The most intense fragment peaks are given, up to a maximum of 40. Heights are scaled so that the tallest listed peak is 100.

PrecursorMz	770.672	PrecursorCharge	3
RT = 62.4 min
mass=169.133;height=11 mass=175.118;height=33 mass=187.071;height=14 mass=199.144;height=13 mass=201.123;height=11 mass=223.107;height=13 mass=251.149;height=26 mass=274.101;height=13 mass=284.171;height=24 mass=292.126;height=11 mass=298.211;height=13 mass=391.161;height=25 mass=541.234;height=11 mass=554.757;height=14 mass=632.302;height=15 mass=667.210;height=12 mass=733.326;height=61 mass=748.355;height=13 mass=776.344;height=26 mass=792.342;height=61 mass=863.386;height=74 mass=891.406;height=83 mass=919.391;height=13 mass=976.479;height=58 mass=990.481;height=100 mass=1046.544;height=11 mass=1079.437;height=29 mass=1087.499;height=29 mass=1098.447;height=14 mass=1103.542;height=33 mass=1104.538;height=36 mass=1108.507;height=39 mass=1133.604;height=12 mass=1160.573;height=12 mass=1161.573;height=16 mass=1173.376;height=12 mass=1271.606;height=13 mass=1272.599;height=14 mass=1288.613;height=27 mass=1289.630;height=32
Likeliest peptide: C(+57.02)NGGYDPNSNQIVVC(+57.02)QNNTR, highly likely, 90%
Elemental formula: C91H144N32O35S2 | Calculated monoisotopic mass: 2308.9913 Da | Residues the ladder does not order: C1-D6, P7-Q11, Q16-T19
Assignments: 990.481 -> y8+; 891.406 -> y7+; 792.342 -> y6+; 1104.538 -> y9+ iso1; 1103.542 -> y9+; 175.118 -> y1+; 632.302 -> y5+; 667.210 -> b6+; 541.234 -> PNSNQ internal

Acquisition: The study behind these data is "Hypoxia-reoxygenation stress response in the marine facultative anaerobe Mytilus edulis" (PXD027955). Source organism: Mytilus edulis. The sample: material: digestive gland mitochondria; extract: phosphoprotein enrichment; treatment: hypoxia-reoxygenation (10 min anoxia, 15 min reoxygenation). The protease used was trypsin. Instrument used: Q Exactive.